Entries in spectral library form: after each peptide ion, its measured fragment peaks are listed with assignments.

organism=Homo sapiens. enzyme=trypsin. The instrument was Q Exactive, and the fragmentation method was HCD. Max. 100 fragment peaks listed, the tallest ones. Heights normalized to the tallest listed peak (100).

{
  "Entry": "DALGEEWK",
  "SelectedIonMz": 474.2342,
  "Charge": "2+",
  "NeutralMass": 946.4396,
  "ions": [[69.070, 2], [70.030, 4], [70.066, 28], [72.082, 20], [74.061, 5], [84.045, 6, "Imm-E-H2O"], [84.082, 10, "Imm-K-NH3"], [86.097, 100, "Imm-L/I"], [86.108, 2], [87.056, 3], [88.041, 4, "a1"], [101.072, 3], [102.056, 8, "Imm-E"], [104.054, 4], [110.073, 12], [112.088, 6], [113.072, 2], [115.088, 2], [116.072, 3], [118.798, 5], [118.820, 3], [120.082, 7], [129.103, 12, "y1-H2O"], [130.086, 4, "y1-NH3"], [131.084, 3], [136.077, 8], [141.067, 3], [143.119, 3], [147.115, 9, "y1"], [157.136, 2], [158.095, 7], [159.075, 20, "a2"], [171.116, 4], [172.075, 7], [175.121, 50], [183.115, 4], [183.152, 3], [185.168, 2], [186.126, 2], [187.074, 20, "b2"], [187.109, 2], [187.143, 2], [197.131, 2], [199.111, 2], [199.183, 3], [201.127, 3], [211.148, 2], [226.119, 2], [228.137, 2], [231.127, 2], [234.147, 3], [244.172, 5], [254.153, 2], [269.127, 6], [272.175, 2], [273.122, 1], [274.190, 2], [284.087, 4], [287.138, 11, "y4-H2O++"], [288.206, 4], [290.151, 2], [300.161, 3, "b3"], [301.117, 6], [304.164, 4], [316.110, 4], [333.198, 8, "y2"], [334.205, 2], [350.146, 2], [371.241, 2], [381.203, 2, "y6++"], [401.182, 3], [405.155, 2], [419.195, 3], [423.163, 6], [425.721, 2], [433.211, 2], [440.189, 7], [441.178, 6], [444.235, 2, "y3-H2O"], [457.233, 5], [458.201, 18], [462.244, 1, "y3"], [518.290, 2], [550.233, 4], [591.284, 2, "y4"], [598.374, 2], [602.345, 2], [603.357, 3], [617.363, 2], [631.293, 2], [648.307, 20, "y5"], [678.358, 2], [688.382, 2], [720.359, 3], [723.363, 2], [749.406, 2], [761.391, 7, "y6"], [827.502, 4], [834.419, 5], [850.456, 1]]
}
Match confidence: very strong

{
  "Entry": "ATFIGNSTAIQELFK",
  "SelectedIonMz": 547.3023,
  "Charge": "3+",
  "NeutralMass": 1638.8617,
  "ions": [[120.082, 100, "Imm-F"], [127.088, 11], [129.048, 4], [129.104, 29, "y1-H2O"], [130.088, 18, "y1-NH3"], [136.076, 7], [145.098, 42, "a2"], [147.116, 35, "y1"], [155.084, 7, "b2-H2O"], [155.120, 6], [157.136, 14, "AI-CO internal"], [173.094, 46, "b2"], [183.116, 7], [185.130, 6, "AI internal"], [199.180, 6], [200.142, 54], [202.086, 6, "NS internal"], [221.133, 13], [226.122, 8], [228.136, 18], [229.129, 5], [233.168, 42, "FI-CO internal"], [241.089, 4], [249.122, 10], [258.108, 8], [259.107, 9, "GNS internal"], [260.199, 21], [261.161, 18, "FI internal"], [285.156, 7, "IGN internal"], [294.185, 24, "y2"], [297.124, 5], [300.941, 5], [302.152, 37, "b3-H2O"], [318.189, 5], [320.163, 10, "b3"], [341.149, 6], [354.169, 6], [369.686, 7], [371.196, 20, "IQE internal"], [378.694, 5], [389.233, 9, "y6++"], [405.247, 5], [407.272, 11, "y3"], [416.255, 6], [417.253, 8], [432.221, 5], [433.245, 9, "b4"], [442.234, 8, "AIQE internal"], [490.258, 5, "b5"], [518.273, 8], [536.316, 24, "y4"], [537.332, 6], [586.305, 7, "b6-H2O"], [646.361, 11, "y5-H2O"], [647.351, 23, "y5-NH3"], [648.852, 10], [649.362, 7], [656.321, 8], [664.378, 55, "y5"], [777.453, 56, "y6"], [843.466, 9], [846.437, 8], [848.499, 63, "y7"], [949.531, 12, "y8"], [1000.535, 6], [1036.567, 7, "y9"], [1037.529, 11], [1190.617, 6, "y11-NH3"], [1207.637, 17, "y11"], [1208.623, 11]]
}
Match confidence: very strong

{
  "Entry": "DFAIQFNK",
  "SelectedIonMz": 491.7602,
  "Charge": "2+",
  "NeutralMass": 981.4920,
  "ions": [[69.070, 2], [70.030, 2], [70.058, 2], [70.066, 24], [72.082, 27], [74.061, 7], [84.045, 6, "Imm-Q-NH3"], [84.082, 13, "Imm-K-NH3"], [86.097, 98, "Imm-L/I"], [87.056, 4, "Imm-N"], [88.040, 7, "a1"], [101.072, 9, "Imm-Q"], [102.056, 6], [104.053, 4], [110.073, 9], [113.072, 10], [120.082, 42, "Imm-F"], [127.088, 2], [129.103, 25, "y1-H2O"], [130.087, 8, "y1-NH3"], [136.077, 5], [143.119, 2], [147.114, 22, "y1"], [155.081, 3], [157.134, 8, "AI-CO internal"], [161.076, 5], [169.136, 2], [172.077, 2], [173.093, 6], [173.130, 5], [175.087, 8], [175.121, 9], [183.114, 8], [183.149, 2], [185.130, 5, "AI internal"], [185.165, 2], [187.110, 12], [188.110, 4], [189.073, 2], [191.120, 4], [197.131, 2], [199.183, 4], [201.088, 3], [201.125, 13], [209.138, 2], [215.104, 4], [217.100, 5], [219.113, 3], [226.119, 4], [229.121, 9], [234.147, 6], [235.110, 100, "a2"], [235.191, 3], [242.150, 5, "IQ internal"], [243.143, 3], [245.088, 2], [248.150, 2], [260.197, 5], [261.158, 14, "y2"], [263.104, 34, "b2"], [264.111, 3], [266.123, 2], [274.122, 3], [276.138, 3, "QF internal"], [288.210, 2], [294.182, 5], [298.141, 6], [300.920, 2], [313.192, 9, "AIQ internal"], [316.152, 4], [334.145, 15, "b3"], [346.172, 2], [390.188, 3], [407.268, 4], [408.228, 15, "y3"], [421.001, 2], [473.285, 2], [482.763, 3], [483.256, 2], [498.193, 4], [518.278, 8, "y4-H2O"], [519.270, 9], [536.292, 11, "y4"], [548.278, 5], [553.377, 21], [572.335, 3], [635.359, 3], [649.375, 14, "y5"], [650.391, 3], [651.437, 3], [653.326, 3], [672.376, 4], [705.409, 3], [718.428, 3], [720.412, 24, "y6"], [753.474, 6], [767.397, 5], [782.424, 3], [793.399, 3], [868.518, 3]]
}
Match confidence: very strong

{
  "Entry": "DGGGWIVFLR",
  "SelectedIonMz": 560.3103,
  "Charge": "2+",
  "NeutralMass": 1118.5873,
  "ions": [[78.562, 5], [84.045, 6], [84.081, 10], [86.097, 100, "Imm-L/I"], [88.041, 9, "a1"], [101.072, 5], [104.053, 6], [110.072, 9], [120.083, 28, "Imm-F"], [129.104, 6], [143.119, 6], [145.063, 13, "a2"], [147.103, 11], [159.094, 30, "Imm-W"], [169.100, 7], [169.135, 13], [173.057, 17, "b2"], [175.122, 30, "y1"], [176.057, 7], [180.860, 5], [200.065, 6], [209.630, 6], [230.079, 6, "b3"], [242.079, 6], [244.112, 14, "GW internal"], [256.092, 8], [269.164, 6], [271.176, 6, "y2-NH3"], [272.174, 5], [277.858, 5], [287.101, 11, "b4"], [288.207, 11, "y2"], [290.092, 5], [291.087, 9], [300.964, 6], [314.110, 10], [346.108, 7], [347.115, 10], [348.108, 45], [363.578, 5], [427.180, 6], [430.212, 6], [435.273, 22, "y3"], [436.287, 9], [445.187, 18, "a5"], [445.893, 5], [473.188, 10, "b5"], [534.346, 64, "y4"], [591.333, 6], [592.298, 6], [647.430, 67, "y5"], [700.365, 7], [737.380, 6], [833.527, 12, "y6"], [834.497, 8], [842.381, 11], [890.525, 9, "y7"], [891.515, 6], [947.552, 8, "y8"]]
}
Match confidence: very strong